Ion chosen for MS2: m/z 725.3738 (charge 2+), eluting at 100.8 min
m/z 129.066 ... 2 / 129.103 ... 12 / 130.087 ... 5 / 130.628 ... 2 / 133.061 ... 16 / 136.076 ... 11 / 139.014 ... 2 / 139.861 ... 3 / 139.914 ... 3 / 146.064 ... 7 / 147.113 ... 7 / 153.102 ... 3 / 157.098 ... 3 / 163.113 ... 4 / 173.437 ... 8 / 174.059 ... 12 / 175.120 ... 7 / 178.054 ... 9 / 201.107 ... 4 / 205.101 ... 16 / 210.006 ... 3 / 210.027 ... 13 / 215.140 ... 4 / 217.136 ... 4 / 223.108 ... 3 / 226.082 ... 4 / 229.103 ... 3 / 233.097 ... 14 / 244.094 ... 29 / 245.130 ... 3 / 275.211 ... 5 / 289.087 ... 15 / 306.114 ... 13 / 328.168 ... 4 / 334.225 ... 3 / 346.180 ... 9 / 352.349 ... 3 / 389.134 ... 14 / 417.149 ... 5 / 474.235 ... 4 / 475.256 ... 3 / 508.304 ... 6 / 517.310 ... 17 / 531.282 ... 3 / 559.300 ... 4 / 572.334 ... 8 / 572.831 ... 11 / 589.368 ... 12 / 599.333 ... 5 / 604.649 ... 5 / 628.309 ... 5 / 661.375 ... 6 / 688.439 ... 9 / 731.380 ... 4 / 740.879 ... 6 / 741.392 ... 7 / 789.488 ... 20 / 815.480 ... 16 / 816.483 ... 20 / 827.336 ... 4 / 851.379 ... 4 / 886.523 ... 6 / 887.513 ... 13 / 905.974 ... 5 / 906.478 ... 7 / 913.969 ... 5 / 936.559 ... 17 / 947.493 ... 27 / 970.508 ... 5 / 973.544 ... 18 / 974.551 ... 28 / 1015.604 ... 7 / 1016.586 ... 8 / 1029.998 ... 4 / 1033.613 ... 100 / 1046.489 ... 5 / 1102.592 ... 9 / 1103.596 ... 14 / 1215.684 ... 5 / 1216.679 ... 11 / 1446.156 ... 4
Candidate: (ac)-MDQPFTVNSLKK
P(correct): 99%
Monoisotopic mass: 1448.7334 Da
Mass error: -0.2 ppm
Bond coverage: 9 of 11
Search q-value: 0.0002
Protein match: AMSH-like protease (STAMBPL1, Q96FJ0)
Position in protein: 1-12
Species: Homo sapiens
Peak labels: 147.113 y1, 275.211 y2, 589.368 y5, 688.439 y6, 789.488 y7, 936.559 y8, 1033.613 y9, 517.310 y9^2, 174.059 b1, 289.087 b2, 417.149 b3, 129.103 y1-18, 130.087 y1-17, 1015.604 y9-18, 1016.586 y9-17, 508.304 y9-18^2, 572.831 y10-17^2, 146.064 a1, 474.235 internal-QPFT
Likely co-fragmented peptide: TMLESAGGLIQTAR [z=2] - 175.120 y1, 233.097 b2, 346.180 b3, 815.480 y8, 886.523 y9, 973.544 y10, 1102.592 y11, 1215.684 y12

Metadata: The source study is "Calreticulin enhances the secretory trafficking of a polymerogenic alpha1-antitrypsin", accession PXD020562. Organism of origin: Homo sapiens. The sample: strain: Huh7.5; material: hepatoma cells; treatment: transfected with eYFP-ATZ; extract: GFP-Trap pull-down of eYFP-ATZ. For digestion, trypsin was used. Acquired with HCD fragmentation.